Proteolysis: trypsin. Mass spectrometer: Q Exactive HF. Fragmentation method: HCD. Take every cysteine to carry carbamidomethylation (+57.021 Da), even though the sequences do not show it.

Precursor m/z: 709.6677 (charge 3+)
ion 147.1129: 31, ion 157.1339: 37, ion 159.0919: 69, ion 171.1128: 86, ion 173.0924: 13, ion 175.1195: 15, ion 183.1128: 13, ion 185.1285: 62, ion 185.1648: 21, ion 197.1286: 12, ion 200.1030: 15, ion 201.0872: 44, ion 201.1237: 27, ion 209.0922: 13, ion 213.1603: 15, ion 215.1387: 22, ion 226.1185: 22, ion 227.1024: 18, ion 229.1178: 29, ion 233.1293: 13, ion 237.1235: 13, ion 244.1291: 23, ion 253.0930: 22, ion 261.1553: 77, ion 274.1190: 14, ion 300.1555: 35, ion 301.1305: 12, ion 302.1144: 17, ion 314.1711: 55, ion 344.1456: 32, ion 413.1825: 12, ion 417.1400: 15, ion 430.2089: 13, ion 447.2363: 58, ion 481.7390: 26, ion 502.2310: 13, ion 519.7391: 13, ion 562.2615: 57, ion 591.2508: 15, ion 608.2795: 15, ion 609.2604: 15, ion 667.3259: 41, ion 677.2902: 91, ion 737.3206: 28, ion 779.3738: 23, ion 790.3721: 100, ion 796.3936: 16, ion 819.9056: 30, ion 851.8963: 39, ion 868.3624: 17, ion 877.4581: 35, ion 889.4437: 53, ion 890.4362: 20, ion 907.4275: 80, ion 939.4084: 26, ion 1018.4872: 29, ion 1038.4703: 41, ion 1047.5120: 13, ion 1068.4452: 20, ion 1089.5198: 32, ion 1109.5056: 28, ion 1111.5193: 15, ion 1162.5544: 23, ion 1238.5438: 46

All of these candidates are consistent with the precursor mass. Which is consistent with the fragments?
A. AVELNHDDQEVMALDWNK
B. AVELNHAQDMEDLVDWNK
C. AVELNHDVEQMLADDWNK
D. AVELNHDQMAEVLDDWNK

Answer: D

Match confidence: very high, 99%
Peak annotations: y1 (147.1129) | W immonium (159.0919) | b2 (171.1128) | internal AE-28 (173.0924) | internal VL-28 (185.1648) | internal AE (201.0872) | internal VE-28 (201.1237) | internal VL (213.1603) | internal VE (229.1178) | y2-17 (244.1291) | internal HD (253.0930) | y2 (261.1553) | internal DW-28 (274.1190) | b3 (300.1555) | internal WN (301.1305) | internal DW (302.1144) | internal LDD (344.1456) | internal DDW (417.1400) | y3-17 (430.2089) | y3 (447.2363) | b9^2+ (519.7391) | y4 (562.2615) | y5 (677.2902) | b7 (779.3738) | y6 (790.3721) | y7 (889.4437) | b8 (907.4275) | y8 (1018.4872) | b9 (1038.4703) | y9 (1089.5198) | b10 (1109.5056) | b11 (1238.5438)